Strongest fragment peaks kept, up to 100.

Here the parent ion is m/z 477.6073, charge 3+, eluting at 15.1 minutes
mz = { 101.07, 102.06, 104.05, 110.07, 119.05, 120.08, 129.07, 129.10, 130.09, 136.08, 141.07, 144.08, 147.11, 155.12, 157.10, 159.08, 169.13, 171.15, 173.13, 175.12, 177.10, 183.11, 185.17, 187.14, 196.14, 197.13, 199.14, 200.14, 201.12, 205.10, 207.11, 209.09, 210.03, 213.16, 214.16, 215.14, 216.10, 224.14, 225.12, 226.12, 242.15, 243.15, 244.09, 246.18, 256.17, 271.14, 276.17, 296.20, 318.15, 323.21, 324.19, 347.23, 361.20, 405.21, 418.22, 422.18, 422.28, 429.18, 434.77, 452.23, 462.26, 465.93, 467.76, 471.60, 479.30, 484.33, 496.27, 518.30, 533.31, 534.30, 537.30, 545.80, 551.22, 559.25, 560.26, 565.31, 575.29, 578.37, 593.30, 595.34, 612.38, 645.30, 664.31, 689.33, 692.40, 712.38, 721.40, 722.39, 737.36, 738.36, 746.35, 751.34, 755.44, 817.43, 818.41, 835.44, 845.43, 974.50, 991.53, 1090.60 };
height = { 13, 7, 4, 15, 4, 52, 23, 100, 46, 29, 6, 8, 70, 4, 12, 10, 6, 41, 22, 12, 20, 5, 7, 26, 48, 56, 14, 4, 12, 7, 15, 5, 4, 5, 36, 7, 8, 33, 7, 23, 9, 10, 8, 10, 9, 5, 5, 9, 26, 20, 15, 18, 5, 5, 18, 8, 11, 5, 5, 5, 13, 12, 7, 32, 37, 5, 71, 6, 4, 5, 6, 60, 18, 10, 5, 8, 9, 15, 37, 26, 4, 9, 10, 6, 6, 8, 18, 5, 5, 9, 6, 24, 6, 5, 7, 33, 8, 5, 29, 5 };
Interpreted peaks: a1 at 101.07, Imm-M at 104.05, y1-H2O at 129.10, y1-NH3 at 130.09, y1 at 147.11, int VG at 157.10, int VV-CO at 171.15, int TV-CO at 173.13, int TV-H2O at 183.11, int IV-CO at 185.17, int VV at 199.14, int TV at 201.12, int IV at 213.16, a2 at 214.16, b2-H2O at 224.14, b2-NH3 at 225.12, b2 at 242.15, int NK at 243.15, y2 at 246.18, int VVG at 256.17, int GVN at 271.14, b3-H2O at 323.21, b3-NH3 at 324.19, y3 at 347.23, y6++ at 361.20, y7++ at 418.22, b4-H2O at 422.28, y4 at 462.26, y8++ at 467.76, precursor-H2O+++ at 471.60, b5-H2O at 479.30, y9++ at 496.27, y10++ at 545.80, y5-H2O at 575.29, b6-H2O at 578.37, y5 at 593.30, y11++ at 595.34, y6 at 721.40, y7-H2O at 817.43, y7-NH3 at 818.41, y7 at 835.44, y9-NH3 at 974.50, y9 at 991.53, y10 at 1090.60
Peptide candidates:
1. QIVVGVNKMDTVK	99%
Modifications: none
Precursor error: +2.6 ppm
Matched intensity: 59%
Bonds covered: 11 of 12
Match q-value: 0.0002
Source protein: Elongation factor 1-alpha (PF3D7_1357000, Q8I0P6)
Protein's organism: Plasmodium falciparum

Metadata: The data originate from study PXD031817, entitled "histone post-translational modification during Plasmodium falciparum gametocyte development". Derived from Plasmodium falciparum 3D7. The sample: strain: 3D7; material: gametocytes; extract: acid-extracted histones, in-gel digest. Proteolytic enzyme: trypsin. The instrument used was Q Exactive Plus.